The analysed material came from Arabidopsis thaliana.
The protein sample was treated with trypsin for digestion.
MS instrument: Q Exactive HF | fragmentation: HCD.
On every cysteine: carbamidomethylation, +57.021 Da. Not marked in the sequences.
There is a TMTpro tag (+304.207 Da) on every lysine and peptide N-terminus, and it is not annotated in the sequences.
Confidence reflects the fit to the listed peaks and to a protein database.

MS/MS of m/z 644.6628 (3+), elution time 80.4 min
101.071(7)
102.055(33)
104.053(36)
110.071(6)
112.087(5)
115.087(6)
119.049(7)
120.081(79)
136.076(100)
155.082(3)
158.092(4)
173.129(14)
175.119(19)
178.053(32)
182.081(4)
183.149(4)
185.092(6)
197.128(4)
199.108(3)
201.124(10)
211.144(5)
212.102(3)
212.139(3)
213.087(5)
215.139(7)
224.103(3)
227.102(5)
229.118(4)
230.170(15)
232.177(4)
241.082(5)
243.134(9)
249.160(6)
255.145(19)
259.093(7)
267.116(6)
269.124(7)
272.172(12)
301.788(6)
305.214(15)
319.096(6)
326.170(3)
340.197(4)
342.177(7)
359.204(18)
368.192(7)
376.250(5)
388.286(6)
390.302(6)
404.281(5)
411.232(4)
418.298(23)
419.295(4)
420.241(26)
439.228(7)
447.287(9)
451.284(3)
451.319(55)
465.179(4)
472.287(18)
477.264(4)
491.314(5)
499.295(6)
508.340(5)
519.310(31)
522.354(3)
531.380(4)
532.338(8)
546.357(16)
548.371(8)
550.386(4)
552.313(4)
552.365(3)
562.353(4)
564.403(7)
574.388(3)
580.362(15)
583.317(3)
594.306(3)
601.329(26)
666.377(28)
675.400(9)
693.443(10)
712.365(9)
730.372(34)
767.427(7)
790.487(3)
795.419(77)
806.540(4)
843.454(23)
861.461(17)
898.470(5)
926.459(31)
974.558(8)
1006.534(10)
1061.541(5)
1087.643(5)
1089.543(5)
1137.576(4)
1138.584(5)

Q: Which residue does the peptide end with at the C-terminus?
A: It is arginine (R).

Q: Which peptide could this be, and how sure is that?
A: DVFEMYLEEISPR
Conf.: very high, 99%

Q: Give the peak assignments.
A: E immonium (102.055) | M immonium (104.053) | R-NH3 immonium (112.087) | F immonium (120.081) | Y immonium (136.076) | y1-NH3 (158.092) | int(IS-CO) (173.129) | y1 (175.119) | int(SP) (185.092) | int(IS) (201.124) | int(LE-CO) (215.139) | int(EE-H2O) (241.082) | int(LE) (243.134) | y2-NH3 (255.145) | int(EE) (259.093) | y2 (272.172) | cleaved tag (305.214) | y3-NH3 (342.177) | y3 (359.204) | b1 (420.241) | y4 (472.287) | a2 (491.314) | b2 (519.310) | y5-H2O (583.317) | y5 (601.329) | b3 (666.377) | y6-H2O (712.365) | y6 (730.372) | a4 (767.427) | b4 (795.419) | y7 (843.454) | a5 (898.470) | b5 (926.459)

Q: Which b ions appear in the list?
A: b1, b2, b3, b4 and b5.

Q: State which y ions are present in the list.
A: y1, y2, y3, y4, y5, y6 and y7.